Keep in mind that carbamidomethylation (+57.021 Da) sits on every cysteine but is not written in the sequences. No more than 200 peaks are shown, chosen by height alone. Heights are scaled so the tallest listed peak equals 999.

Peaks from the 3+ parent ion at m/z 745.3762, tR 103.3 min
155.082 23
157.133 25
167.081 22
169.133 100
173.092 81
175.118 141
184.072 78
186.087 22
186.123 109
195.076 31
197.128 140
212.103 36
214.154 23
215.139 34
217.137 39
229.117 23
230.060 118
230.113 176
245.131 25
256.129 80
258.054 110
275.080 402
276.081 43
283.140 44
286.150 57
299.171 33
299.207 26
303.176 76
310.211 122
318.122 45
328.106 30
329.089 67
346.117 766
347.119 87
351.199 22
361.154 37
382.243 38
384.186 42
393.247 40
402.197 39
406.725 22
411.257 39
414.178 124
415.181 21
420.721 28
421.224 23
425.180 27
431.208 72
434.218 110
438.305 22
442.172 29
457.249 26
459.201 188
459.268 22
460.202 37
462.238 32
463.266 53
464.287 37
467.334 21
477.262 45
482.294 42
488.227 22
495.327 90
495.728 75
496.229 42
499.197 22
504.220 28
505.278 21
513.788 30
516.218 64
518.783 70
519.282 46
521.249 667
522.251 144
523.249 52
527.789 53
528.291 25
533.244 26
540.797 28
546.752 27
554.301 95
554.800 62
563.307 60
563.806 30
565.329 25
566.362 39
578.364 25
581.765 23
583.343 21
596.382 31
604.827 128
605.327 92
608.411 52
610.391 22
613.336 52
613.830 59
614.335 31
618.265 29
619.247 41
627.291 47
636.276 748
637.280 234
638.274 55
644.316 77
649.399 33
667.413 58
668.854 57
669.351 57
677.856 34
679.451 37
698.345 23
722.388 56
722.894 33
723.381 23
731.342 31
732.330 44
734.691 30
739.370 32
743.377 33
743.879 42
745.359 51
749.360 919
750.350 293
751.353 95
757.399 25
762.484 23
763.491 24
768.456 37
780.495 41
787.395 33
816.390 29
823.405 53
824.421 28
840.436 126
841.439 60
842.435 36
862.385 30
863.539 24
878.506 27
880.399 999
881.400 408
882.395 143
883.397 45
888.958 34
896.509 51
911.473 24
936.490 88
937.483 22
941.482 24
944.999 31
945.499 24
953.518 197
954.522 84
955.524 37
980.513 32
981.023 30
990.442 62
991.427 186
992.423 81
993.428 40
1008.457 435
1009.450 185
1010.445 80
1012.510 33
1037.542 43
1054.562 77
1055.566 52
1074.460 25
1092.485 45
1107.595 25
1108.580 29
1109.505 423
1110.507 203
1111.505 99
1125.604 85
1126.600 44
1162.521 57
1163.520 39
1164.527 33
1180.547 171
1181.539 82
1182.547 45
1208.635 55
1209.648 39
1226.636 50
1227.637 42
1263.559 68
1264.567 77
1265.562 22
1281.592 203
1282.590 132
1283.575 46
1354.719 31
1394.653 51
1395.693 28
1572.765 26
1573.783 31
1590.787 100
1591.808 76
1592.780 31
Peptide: CNALGKPVITATQMLDSMQR (99%)
Mods: only the fixed ones
Elemental formula: C92H160N28O30S3
Theoretical neutral mass: 2233.1017 Da
Error: +2.3 ppm
Share of listed intensity explained: 78%
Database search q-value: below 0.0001
Protein: Pyruvate kinase (BATR1942_12375, A0ABM5M011)
Residues: 267-286
Organism: Bacillus atrophaeus
Precursor neutral mass: 2233.107 Da
What each peak is: 175.118: y1, 303.176: y2, 434.218: y3, 521.249: y4, 636.276: y5, 749.360: y6, 880.399: y7, 1008.457: y8, 1109.505: y9, 1180.547: y10, 1281.592: y11, 1590.787: y14, 944.999: y17++, 980.513: y18++, 1037.542: y19++, 275.080: b2, 346.117: b3, 459.201: b4, 516.218: b5, 644.316: b6, 840.436: b8, 420.721: b8++, 953.518: b9, 477.262: b9++, 1054.562: b10, 527.789: b10++, 1125.604: b11, 563.307: b11++, 1226.636: b12, 613.830: b12++, 1354.719: b13, 677.856: b13++, 743.377: b14++, 286.150: y2-NH3, 504.220: y4-NH3, 618.265: y5-H2O, 619.247: y5-NH3, 731.342: y6-H2O, 732.330: y6-NH3, 862.385: y7-H2O, 990.442: y8-H2O, 991.427: y8-NH3, 495.728: y8-H2O++, 1092.485: y9-NH3, 1162.521: y10-H2O, 581.765: y10-H2O++, 1264.567: y11-NH3, 1572.765: y14-H2O, 1573.783: y14-NH3, 787.395: y14-NH3++, 258.054: b2-NH3, 328.106: b3-H2O, 329.089: b3-NH3, 442.172: b4-NH3, 499.197: b5-NH3, 627.291: b6-NH3, 823.405: b8-NH3, 936.490: b9-NH3, 518.783: b10-H2O++, 1107.595: b11-H2O, 1108.580: b11-NH3, 554.301: b11-H2O++, 1208.635: b12-H2O, 604.827: b12-H2O++, 668.854: b13-H2O++, 318.122: a3, 431.208: a4, 488.227: a5, 739.370: prec-H2O+++, 155.082: int TA-H2O, 169.133: int PV-CO, 173.092: int TA, 186.087: int NA, 186.123: int GK, 197.128: int PV, 212.103: int TQ-H2O, 215.139: int IT, 217.137: int ML-CO, 229.117: int LD, 230.113: int TQ, 245.131: int ML, 299.171: int NAL, 299.207: int LGK, 310.211: int PVI, 361.154: int TQM, 382.243: int GKPV, 402.197: int TATQ, 411.257: int PVIT, 438.305: int KPVI, 482.294: int PVITA, 583.343: int PVITAT, 276.081: b2 M+1, 347.119: b3 M+1, 421.224: b8++ M+1, 460.202: b4 M+1, 496.229: y8-H2O++ M+1, 519.282: b10-H2O++ M+1, 522.251: y4 M+1, 528.291: b10++ M+1, 554.800: b11-H2O++ M+1, 563.806: b11++ M+1, 605.327: b12-H2O++ M+1, 614.335: b12++ M+1, 637.280: y5 M+1, 669.351: b13-H2O++ M+1, 743.879: b14++ M+1, 841.439: b8 M+1, 842.435: b8 M+2, 881.400: y7 M+1, 945.499: y17++ M+1, 954.522: b9 M+1, 955.524: b9 M+2, 992.423: y8-NH3 M+1, 993.428: y8-NH3 M+2, 1055.566: b10 M+1, 1110.507: y9 M+1, 1111.505: y9 M+2, 1126.600: b11 M+1, 1163.520: y10-H2O M+1, 1164.527: y10-H2O M+2, 1209.648: b12-H2O M+1, 1227.637: b12 M+1, 1265.562: y11-NH3 M+1, 1282.590: y11 M+1

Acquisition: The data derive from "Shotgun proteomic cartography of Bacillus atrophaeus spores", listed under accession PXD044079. The sample comes from Bacillus atrophaeus ATCC 9372. Conditions of this sample: strain: ATCC 9372; material: spores; extract: SDS-PAGE single band, trypsin digest. Cleaved with trypsin. For these measurements the instrument was Q Exactive HF.